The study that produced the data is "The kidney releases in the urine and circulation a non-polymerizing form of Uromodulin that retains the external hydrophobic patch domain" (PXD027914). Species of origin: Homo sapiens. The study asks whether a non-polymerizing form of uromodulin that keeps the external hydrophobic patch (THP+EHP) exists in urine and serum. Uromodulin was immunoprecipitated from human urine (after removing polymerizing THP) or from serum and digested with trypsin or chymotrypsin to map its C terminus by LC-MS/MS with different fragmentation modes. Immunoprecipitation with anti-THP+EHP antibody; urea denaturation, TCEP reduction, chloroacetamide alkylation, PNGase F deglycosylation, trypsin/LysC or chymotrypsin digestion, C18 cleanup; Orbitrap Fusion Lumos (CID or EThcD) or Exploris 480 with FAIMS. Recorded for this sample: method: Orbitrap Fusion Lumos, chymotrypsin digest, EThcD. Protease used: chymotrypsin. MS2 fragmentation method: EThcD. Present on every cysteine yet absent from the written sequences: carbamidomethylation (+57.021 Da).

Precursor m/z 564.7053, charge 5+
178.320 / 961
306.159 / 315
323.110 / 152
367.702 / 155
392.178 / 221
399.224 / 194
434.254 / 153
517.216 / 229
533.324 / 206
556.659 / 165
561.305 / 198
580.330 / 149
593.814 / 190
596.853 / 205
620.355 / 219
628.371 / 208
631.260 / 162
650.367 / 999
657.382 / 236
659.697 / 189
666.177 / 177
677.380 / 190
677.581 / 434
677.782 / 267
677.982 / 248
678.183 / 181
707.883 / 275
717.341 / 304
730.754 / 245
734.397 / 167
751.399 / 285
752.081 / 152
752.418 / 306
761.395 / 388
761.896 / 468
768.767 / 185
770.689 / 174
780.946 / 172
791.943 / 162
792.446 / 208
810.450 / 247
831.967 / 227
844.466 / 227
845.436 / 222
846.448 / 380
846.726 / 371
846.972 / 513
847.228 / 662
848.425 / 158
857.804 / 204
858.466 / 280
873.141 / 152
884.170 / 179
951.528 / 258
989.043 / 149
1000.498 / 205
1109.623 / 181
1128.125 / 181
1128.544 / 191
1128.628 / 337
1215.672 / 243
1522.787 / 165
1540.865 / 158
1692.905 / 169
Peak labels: 650.367 [c12++]; 761.896 [z14++ isotope]; 761.395 [z14++]; 717.341 [c7]; 810.450 [z22+++]; 730.754 [c21+++]; 517.216 [z4]; 845.436 [c8]; 392.178 [c4]; 792.446 [c15++ isotope]; 561.305 [prec-NH3^5]; 768.767 [c22+++]; 1522.787 [z14+H]; 791.943 [c15++]; 631.260 [z5]; 873.141 [z24+++]; 580.330 [c17+++]
Leading candidate: EGSTVPEKKTPKSPVGVQPILNEHTF
Probability: 0.90
Modifications: none; Chemical formula: C126H203N33O40; Error: +1.3 ppm; Matched intensity: 28%; Taxon: Homo sapiens; Measured neutral mass: 2818.490 Da; Order not fixed by the main ion series: E1-G2, S3-T4, V5-E7, K9-K12, S13-V15, G16-V17, Q18-L21, E23-F26